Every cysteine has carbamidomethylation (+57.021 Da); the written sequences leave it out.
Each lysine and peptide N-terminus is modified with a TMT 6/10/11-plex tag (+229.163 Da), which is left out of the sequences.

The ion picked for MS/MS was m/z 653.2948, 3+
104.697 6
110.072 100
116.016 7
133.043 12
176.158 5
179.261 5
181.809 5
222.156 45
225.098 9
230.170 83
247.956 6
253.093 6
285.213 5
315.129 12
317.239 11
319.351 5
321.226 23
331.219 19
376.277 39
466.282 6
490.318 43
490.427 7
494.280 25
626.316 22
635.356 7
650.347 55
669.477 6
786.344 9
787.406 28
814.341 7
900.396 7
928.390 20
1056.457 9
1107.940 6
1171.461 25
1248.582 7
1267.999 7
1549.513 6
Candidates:
1. TYCCNQDHCNK	0.99
Modified residues: only the fixed ones
Calculated monoisotopic mass: 1956.8646 Da
Precursor mass error: -1.1 ppm
Matched intensity: 73%
Backbone bonds with an ion: 9 of 10
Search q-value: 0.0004
From protein: TGF-beta receptor type-1 (TGFBR1, P36897)
Precursor neutral mass: 1956.863 Da
Stretches of unproven order: none
Marked peaks: {"imm(H)": 110.072, "imm(C(cam))": 133.043, "int. DH-CO": 225.098, "whole tag": 230.170, "int. DH": 253.093, "b1": 331.219, "y1": 376.277, "a2": 466.282, "y2": 490.318, "b2": 494.280, "a3": 626.316, "y3": 650.347, "a4": 786.344, "y4": 787.406, "b4": 814.341, "b5": 928.390, "b6": 1056.457, "b7": 1171.461}

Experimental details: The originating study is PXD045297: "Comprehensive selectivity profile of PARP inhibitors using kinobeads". The material is from Homo sapiens. Sample conditions: material: lysate mix of HEK293, K-562, HepG2 cells and placenta; method: kinobeads pull-down, TMT labelled. Digestion protease: trypsin.